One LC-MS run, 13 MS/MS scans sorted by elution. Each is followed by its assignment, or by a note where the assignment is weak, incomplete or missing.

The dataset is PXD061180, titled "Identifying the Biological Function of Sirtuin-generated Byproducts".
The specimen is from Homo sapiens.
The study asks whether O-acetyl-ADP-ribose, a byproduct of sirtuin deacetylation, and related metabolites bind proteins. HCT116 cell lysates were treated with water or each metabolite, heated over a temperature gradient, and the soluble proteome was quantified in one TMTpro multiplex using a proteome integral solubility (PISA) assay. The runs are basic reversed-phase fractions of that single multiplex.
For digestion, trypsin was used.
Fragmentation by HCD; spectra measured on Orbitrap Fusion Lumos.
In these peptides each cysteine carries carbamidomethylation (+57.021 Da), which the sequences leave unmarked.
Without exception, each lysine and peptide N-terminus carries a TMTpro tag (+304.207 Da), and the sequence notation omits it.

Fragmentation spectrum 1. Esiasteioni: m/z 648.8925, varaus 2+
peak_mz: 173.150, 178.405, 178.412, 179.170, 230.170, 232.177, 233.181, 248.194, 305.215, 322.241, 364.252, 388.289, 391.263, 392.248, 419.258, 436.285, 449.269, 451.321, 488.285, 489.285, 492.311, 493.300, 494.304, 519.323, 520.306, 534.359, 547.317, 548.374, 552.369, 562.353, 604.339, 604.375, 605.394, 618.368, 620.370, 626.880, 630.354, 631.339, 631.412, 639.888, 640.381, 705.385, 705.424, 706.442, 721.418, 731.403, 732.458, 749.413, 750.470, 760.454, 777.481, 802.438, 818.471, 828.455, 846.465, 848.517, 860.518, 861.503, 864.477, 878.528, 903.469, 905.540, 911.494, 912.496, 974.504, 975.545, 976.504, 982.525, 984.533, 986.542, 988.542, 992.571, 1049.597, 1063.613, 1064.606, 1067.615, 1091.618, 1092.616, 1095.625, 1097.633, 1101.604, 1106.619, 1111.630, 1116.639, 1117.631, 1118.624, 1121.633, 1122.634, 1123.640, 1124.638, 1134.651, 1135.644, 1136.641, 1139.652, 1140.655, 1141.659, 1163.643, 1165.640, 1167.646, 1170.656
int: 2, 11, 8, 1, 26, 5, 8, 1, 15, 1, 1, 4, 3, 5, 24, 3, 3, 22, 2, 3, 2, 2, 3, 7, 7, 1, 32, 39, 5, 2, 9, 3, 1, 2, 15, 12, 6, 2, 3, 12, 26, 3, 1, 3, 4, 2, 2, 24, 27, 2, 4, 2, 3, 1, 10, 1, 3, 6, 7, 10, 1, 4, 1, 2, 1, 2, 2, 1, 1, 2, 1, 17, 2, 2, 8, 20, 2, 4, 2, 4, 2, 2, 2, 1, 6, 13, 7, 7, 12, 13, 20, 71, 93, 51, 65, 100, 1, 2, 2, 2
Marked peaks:
mz,ion
305.22,intact tag
364.25,a1
392.25,b1
449.27,b2
451.32,y1
492.31,a3
520.31,b3
548.37,y2
630.35,b4-H2O
631.34,b4-NH3
631.41,y3-H2O
639.89,prec-H2O^2+
640.38,prec-NH3^2+
721.42,a5
731.40,b5-H2O
749.41,b5
760.45,y4-NH3
777.48,y4
818.47,a6
828.46,b6-H2O
846.47,b6
848.52,y5
905.54,y6
Proposed peptides:
- SGAQTPK: 50%
- none of these: 50%
Measured neutral mass: 1295.770 Da

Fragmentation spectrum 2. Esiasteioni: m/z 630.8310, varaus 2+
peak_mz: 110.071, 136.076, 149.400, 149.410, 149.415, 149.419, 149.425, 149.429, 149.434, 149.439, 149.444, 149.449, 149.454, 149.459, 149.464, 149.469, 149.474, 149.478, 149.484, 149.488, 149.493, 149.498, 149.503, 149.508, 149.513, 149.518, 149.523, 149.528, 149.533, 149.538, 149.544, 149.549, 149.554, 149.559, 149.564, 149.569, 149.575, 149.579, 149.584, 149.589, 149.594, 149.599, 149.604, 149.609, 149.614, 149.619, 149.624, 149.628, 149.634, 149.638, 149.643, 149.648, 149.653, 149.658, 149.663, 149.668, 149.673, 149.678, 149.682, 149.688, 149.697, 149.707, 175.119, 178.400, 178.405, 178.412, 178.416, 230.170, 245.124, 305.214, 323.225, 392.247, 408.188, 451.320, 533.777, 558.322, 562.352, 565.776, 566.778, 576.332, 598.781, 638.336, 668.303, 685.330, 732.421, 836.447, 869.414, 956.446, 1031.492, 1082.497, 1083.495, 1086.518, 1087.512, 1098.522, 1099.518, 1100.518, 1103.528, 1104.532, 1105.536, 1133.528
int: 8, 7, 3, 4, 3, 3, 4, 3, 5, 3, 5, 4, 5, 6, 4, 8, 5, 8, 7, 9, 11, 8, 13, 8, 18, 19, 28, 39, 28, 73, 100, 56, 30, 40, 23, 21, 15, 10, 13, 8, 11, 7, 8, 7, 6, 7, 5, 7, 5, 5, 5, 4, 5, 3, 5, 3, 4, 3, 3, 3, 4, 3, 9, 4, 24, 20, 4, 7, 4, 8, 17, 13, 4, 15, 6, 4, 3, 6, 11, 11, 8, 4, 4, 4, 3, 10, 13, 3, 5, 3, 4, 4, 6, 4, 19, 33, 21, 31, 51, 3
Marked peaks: none made
Proposed peptides: unidentified
Measured neutral mass: 1259.647 Da

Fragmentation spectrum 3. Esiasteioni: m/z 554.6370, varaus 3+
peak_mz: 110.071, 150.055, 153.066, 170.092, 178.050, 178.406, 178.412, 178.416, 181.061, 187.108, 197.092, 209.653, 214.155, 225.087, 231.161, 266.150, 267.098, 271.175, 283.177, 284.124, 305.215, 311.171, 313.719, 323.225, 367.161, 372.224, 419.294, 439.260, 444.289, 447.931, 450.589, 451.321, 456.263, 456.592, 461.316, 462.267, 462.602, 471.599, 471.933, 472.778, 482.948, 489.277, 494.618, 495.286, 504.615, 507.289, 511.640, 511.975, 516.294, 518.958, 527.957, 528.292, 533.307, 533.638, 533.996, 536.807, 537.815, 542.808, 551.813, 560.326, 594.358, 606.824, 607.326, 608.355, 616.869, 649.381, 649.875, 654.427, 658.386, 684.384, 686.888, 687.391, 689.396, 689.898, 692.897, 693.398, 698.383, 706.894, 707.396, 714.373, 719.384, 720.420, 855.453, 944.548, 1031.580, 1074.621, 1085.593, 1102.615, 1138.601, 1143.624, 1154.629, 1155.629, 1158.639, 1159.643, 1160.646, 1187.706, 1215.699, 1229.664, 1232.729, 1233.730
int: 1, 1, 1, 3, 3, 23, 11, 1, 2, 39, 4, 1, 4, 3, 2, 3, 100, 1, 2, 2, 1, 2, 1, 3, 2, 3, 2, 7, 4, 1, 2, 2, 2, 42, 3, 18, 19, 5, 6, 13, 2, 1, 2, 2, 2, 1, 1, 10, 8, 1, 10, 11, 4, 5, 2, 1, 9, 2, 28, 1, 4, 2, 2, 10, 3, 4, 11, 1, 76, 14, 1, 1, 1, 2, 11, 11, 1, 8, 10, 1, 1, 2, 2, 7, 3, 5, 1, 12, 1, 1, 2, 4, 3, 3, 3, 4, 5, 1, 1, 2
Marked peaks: none made
Proposed peptides: unidentified
Measured neutral mass: 1660.889 Da

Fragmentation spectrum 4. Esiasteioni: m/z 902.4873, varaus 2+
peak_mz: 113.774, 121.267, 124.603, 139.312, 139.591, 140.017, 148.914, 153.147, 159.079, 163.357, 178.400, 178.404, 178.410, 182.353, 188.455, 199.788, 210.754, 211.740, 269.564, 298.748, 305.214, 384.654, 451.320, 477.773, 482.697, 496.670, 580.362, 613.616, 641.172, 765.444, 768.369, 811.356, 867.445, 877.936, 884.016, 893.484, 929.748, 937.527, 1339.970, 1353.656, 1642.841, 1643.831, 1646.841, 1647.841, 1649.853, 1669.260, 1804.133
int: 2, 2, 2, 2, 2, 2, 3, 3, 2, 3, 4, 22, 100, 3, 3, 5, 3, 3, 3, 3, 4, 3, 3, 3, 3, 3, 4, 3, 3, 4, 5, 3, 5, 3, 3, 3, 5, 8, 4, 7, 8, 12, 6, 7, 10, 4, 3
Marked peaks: none made
Proposed peptides: not identified
Measured neutral mass: 1802.960 Da

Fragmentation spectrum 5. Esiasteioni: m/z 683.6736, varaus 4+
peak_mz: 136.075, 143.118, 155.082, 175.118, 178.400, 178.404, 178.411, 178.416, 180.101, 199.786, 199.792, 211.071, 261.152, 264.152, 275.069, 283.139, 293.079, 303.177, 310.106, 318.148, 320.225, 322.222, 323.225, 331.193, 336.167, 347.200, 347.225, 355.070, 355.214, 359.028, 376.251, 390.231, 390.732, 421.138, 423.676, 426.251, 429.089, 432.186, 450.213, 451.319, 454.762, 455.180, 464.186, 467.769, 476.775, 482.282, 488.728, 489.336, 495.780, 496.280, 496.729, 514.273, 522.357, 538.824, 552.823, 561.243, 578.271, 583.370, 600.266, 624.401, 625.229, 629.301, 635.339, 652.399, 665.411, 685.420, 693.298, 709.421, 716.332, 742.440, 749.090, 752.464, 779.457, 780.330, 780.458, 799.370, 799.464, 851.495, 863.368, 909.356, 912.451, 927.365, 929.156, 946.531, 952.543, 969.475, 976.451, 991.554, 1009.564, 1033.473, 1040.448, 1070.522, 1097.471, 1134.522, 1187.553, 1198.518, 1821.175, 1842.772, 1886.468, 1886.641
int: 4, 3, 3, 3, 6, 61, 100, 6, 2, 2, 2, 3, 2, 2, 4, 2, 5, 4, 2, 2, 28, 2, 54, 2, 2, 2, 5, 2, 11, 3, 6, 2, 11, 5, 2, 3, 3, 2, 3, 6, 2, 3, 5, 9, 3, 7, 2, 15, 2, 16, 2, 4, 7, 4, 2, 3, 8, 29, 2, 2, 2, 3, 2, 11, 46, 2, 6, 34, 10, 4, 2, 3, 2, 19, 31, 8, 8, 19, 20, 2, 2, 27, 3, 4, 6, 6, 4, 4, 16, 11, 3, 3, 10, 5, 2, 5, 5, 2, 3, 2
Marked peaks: none made
Proposed peptides: unknown
Measured neutral mass: 2730.665 Da

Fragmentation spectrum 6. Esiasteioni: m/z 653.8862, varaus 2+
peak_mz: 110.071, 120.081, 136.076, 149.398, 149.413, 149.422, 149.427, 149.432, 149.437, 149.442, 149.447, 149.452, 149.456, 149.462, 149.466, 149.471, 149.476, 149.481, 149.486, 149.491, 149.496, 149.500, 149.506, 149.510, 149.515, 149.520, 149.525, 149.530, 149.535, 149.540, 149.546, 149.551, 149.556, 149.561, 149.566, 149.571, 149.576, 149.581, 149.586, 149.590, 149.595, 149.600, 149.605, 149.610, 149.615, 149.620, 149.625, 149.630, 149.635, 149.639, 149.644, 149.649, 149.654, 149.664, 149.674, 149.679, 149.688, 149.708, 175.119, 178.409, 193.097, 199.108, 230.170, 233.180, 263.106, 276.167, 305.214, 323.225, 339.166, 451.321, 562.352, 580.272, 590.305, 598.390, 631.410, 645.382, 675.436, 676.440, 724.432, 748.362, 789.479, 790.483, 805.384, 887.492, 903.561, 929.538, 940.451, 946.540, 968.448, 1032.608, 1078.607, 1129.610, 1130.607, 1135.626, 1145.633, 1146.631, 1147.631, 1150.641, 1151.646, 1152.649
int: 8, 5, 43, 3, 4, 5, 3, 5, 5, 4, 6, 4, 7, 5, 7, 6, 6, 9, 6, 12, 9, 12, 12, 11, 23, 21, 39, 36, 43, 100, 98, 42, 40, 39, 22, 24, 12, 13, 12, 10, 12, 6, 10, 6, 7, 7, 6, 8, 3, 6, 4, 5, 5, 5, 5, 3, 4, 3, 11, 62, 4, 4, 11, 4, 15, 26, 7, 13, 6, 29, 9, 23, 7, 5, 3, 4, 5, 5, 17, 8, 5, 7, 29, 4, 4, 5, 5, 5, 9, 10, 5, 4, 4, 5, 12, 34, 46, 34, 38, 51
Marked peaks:
mz,ion
175.12,y1
276.17,y2
305.21,intact tag
562.35,b3
675.44,b4
789.48,b5
Proposed peptides:
- GSIINLETR: 40%
- none of these: 60%
Measured neutral mass: 1305.758 Da

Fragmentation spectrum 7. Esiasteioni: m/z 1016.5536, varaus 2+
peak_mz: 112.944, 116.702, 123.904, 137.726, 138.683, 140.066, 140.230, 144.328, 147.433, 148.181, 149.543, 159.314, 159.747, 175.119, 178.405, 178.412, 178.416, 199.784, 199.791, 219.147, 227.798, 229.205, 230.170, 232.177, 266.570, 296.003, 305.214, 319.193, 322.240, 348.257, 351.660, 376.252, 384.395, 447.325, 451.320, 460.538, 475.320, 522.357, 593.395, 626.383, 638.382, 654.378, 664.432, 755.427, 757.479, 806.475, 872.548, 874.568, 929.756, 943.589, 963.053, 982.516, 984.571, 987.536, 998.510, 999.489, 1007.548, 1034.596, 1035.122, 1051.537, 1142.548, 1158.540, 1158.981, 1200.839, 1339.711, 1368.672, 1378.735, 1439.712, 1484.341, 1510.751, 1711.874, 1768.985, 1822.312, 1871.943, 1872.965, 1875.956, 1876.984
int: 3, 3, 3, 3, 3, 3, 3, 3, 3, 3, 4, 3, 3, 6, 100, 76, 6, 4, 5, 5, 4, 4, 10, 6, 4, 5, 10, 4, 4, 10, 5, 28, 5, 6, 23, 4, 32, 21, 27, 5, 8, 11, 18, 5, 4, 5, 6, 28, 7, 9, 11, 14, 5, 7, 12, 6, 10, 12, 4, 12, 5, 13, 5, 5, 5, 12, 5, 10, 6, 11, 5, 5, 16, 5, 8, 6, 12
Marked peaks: none made
Proposed peptides: none found
Measured neutral mass: 2031.093 Da

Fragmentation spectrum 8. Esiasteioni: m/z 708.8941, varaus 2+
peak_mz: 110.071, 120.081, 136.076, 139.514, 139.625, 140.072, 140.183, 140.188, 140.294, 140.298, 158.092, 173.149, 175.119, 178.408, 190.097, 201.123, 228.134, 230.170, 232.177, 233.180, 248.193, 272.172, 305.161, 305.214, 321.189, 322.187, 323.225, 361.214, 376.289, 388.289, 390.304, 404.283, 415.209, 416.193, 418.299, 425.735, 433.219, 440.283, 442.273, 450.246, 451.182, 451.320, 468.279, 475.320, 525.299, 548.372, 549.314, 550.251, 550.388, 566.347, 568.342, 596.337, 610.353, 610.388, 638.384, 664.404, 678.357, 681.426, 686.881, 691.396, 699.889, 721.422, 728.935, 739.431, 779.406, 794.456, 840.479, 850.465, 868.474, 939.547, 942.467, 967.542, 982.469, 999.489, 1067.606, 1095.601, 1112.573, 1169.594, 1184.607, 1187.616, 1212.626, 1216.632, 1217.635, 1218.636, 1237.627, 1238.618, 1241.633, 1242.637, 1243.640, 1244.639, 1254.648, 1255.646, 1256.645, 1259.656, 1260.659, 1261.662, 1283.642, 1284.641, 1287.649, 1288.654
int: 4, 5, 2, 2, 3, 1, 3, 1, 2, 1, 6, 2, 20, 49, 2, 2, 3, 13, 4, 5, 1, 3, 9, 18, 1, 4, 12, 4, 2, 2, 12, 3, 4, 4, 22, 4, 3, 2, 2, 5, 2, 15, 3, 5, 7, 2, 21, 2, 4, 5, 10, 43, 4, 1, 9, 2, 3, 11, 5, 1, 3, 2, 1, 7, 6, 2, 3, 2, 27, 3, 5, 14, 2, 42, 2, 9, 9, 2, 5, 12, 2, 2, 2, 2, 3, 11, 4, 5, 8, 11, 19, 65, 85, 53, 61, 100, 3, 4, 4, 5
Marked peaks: none made
Proposed peptides: none found
Measured neutral mass: 1415.774 Da

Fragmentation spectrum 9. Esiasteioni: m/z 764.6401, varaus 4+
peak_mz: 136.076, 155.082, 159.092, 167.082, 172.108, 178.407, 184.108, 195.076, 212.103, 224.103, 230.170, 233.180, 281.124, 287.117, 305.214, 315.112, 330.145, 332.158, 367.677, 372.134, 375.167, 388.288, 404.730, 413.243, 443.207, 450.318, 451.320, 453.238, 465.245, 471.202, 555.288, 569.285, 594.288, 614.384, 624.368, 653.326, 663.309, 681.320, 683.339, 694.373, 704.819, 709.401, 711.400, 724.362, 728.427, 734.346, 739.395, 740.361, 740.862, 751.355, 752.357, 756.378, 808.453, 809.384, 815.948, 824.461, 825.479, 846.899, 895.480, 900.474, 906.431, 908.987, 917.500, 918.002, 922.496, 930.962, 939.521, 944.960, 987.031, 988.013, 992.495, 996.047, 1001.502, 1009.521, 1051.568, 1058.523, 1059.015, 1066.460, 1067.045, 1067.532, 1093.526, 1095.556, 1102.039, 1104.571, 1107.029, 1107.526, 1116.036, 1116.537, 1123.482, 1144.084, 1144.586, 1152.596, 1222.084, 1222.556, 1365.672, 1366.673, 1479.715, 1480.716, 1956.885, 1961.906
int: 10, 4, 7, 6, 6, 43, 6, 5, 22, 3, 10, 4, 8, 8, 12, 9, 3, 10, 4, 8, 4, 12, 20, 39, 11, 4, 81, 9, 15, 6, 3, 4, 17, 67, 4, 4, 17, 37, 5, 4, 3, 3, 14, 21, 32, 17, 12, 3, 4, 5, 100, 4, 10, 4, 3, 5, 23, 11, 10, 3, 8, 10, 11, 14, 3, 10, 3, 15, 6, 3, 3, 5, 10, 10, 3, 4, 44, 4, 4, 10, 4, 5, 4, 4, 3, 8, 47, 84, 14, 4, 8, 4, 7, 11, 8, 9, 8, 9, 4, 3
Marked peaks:
mz,ion
136.08,Y immonium
155.08,int(PG)
159.09,W immonium
184.11,int(NP-CO)
212.10,int(NP)
305.21,intact tag
315.11,int(PGC)
372.13,int(PGCG)
375.17,int(PNY)
404.73,y4-NH3^2+
413.24,y4^2+
451.32,y1
465.25,b1
471.20,int(PGCGV)
594.29,b2
614.38,y2
653.33,a3
663.31,b3-H2O
681.32,b3
711.40,y3-NH3
724.36,a4
728.43,y3
734.35,b4-H2O
752.36,b4
808.45,y4-NH3
815.95,y11-NH3^2+
824.46,y11^2+
825.48,y4
846.90,b12^2+
906.43,b6
908.99,y12-NH3^2+
917.50,y12^2+
918.00,y12^2+ isotope
922.50,y5-NH3
939.52,y5
944.96,b14^2+
987.03,y14-NH3^2+
992.50,b15-H2O^2+
1001.50,b15^2+
1059.02,b16^2+
1066.46,b7
1067.05,y15-NH3^2+
1095.56,y16-NH3^2+
1107.03,b17-H2O^2+
1107.53,b17-NH3^2+
1116.04,b17^2+
1116.54,b17^2+ isotope
1123.48,b8
1144.08,y17-NH3^2+
1144.59,y17-NH3^2+ isotope
1152.60,y17^2+
1222.56,b9
Proposed peptides:
- CESAPGCGVWQRPVIDNPNYK: 99%
Modified residues: only the fixed ones
Calculated monoisotopic mass: 3054.5301 Da
Error: +0.4 ppm
Intensity explained: 75%
Bonds covered: 17 of 20
Measured neutral mass: 3054.531 Da
Residues the ladder does not order: P5-G6, Q11-R12, P13-V14

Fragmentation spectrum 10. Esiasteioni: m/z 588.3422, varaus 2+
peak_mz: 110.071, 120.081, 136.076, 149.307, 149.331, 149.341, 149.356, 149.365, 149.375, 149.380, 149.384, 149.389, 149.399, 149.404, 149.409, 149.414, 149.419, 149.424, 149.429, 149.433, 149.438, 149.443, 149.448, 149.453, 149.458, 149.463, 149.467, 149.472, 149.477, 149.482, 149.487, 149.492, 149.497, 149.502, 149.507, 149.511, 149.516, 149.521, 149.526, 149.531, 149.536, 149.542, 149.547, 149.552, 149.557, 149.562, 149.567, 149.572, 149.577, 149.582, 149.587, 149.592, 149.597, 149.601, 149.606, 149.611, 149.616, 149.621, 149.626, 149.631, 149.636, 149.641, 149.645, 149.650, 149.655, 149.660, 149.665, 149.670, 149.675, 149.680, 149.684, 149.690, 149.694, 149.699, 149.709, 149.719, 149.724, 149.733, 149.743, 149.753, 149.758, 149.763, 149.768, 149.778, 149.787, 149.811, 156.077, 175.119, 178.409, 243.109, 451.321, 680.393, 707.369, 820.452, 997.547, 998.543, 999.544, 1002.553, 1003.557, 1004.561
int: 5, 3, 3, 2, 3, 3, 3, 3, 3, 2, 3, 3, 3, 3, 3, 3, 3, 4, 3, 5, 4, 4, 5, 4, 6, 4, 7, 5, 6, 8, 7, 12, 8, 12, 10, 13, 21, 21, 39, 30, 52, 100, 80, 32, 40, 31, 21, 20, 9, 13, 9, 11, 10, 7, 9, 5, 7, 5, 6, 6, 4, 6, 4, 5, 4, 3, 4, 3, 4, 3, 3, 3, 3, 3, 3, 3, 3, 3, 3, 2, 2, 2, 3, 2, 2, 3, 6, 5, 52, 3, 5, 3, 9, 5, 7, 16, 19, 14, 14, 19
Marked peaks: none made
Proposed peptides: unidentified
Measured neutral mass: 1174.670 Da

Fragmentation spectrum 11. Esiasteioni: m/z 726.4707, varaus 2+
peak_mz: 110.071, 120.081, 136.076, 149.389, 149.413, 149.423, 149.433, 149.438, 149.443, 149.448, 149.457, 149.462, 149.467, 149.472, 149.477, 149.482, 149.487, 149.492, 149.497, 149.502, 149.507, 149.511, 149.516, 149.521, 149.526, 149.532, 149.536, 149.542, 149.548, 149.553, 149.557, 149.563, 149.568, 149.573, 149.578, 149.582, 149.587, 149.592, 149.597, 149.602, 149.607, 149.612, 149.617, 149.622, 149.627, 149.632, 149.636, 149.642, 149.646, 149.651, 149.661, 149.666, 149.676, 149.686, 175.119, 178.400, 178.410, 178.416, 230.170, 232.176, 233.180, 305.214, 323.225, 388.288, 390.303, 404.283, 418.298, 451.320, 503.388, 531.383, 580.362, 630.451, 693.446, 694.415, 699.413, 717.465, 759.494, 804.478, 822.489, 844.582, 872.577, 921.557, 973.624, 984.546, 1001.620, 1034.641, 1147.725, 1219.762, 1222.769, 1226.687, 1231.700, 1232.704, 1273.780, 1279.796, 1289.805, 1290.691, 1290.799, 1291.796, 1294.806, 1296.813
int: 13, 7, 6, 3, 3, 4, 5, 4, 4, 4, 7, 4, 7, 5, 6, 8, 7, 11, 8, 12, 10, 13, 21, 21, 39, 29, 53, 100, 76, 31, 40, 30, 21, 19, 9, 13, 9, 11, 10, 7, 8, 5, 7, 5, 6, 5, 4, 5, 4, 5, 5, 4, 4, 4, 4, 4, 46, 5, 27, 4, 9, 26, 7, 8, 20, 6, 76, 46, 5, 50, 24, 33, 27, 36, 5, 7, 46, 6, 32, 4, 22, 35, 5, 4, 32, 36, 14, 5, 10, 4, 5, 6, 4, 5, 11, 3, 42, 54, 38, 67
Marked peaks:
mz,ion
305.21,intact tag
390.30,a1
418.30,b1
451.32,y1
503.39,a2
531.38,b2
580.36,y2
630.45,b3
693.45,y3
717.47,prec-H2O^2+
759.49,b4
804.48,y4-H2O
822.49,y4
844.58,a5
872.58,b5
921.56,y5
973.62,a6
1001.62,b6
1034.64,y6
Proposed peptides:
- LIVELEK: 90%
Modified residues: only the fixed ones
Calculated monoisotopic mass: 1450.9256 Da
Error: +0.9 ppm
Intensity explained: 31%
Bonds covered: 6 of 6
Measured neutral mass: 1450.927 Da
Residues the ladder does not order: none

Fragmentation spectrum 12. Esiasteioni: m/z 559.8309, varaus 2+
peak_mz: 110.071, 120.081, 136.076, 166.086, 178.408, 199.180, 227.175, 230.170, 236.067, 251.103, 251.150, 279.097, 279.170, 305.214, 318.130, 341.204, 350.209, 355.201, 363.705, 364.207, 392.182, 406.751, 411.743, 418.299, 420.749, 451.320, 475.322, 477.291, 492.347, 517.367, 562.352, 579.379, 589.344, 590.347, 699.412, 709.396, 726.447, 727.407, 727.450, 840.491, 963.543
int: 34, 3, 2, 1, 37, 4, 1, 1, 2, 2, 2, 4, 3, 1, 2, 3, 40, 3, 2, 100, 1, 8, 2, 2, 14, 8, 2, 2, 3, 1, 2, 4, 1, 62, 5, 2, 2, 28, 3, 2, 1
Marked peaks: none made
Proposed peptides: not identified
Measured neutral mass: 1117.647 Da

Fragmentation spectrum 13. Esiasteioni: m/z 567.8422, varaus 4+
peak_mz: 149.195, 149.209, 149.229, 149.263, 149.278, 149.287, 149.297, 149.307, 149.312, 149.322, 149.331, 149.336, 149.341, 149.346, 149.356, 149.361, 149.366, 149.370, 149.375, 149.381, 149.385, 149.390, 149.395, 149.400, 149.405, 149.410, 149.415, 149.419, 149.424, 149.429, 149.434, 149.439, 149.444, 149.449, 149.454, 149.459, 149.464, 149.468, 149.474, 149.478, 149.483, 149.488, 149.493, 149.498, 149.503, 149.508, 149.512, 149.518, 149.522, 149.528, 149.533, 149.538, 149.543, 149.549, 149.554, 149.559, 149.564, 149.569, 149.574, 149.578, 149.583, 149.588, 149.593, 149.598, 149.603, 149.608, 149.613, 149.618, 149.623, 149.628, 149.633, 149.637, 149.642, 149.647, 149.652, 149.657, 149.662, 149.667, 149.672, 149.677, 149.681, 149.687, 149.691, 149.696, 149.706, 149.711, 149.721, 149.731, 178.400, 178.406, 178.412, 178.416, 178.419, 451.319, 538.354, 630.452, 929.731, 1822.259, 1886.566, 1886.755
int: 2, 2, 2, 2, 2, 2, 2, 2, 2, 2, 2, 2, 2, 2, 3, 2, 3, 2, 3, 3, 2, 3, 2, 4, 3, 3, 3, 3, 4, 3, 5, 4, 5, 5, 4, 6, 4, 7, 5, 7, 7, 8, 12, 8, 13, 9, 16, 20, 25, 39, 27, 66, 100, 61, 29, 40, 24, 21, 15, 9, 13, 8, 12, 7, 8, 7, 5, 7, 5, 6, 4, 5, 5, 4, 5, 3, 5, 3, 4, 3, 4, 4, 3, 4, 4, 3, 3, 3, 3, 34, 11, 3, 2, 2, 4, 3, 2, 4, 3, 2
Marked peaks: none made
Proposed peptides: no reliable match
Measured neutral mass: 2267.340 Da